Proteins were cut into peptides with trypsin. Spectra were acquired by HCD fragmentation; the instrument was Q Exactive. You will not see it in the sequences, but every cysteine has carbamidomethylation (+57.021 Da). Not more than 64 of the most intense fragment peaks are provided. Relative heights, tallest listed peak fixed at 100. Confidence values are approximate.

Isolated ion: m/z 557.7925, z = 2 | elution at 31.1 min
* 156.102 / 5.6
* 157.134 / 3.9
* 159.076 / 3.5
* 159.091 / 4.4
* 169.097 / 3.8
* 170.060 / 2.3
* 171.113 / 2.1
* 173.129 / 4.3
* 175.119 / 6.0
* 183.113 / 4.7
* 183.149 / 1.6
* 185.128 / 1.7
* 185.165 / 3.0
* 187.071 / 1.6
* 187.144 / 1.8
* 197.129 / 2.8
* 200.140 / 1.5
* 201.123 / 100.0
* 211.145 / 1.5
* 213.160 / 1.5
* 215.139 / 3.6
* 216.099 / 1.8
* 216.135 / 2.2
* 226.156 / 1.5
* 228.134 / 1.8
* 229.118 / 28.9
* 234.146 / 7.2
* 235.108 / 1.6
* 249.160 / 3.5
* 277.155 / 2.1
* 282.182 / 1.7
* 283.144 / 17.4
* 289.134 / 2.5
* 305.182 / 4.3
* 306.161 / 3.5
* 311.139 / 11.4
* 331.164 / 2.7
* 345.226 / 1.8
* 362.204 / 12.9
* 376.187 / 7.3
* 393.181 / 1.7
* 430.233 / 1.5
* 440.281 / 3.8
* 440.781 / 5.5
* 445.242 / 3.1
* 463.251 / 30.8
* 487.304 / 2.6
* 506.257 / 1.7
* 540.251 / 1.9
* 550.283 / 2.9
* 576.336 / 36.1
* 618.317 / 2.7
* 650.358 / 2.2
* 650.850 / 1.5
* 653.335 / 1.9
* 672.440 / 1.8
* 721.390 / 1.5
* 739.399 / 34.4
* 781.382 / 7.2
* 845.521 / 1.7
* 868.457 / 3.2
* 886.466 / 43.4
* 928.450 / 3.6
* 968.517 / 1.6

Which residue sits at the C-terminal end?
K, lysine.

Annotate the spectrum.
{"234.15": "y2+", "305.18": "y3+", "362.20": "y4+", "463.25": "y5+", "576.34": "y6+", "739.40": "y7+", "886.47": "y8+", "229.12": "b2+", "376.19": "b3+", "216.14": "y2-H2O+", "445.24": "y5-H2O+", "721.39": "y7-H2O+", "868.46": "y8-H2O+", "201.12": "a2+", "159.08": "TG internal", "187.14": "IT-CO internal", "197.13": "IT-H2O internal", "215.14": "IT internal", "216.10": "GAS internal", "249.16": "YI-CO internal", "277.16": "YI internal", "283.14": "FY-CO internal", "311.14": "FY internal"}

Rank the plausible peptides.
DIFYITGASK
Conf.: confident
Other contenders: -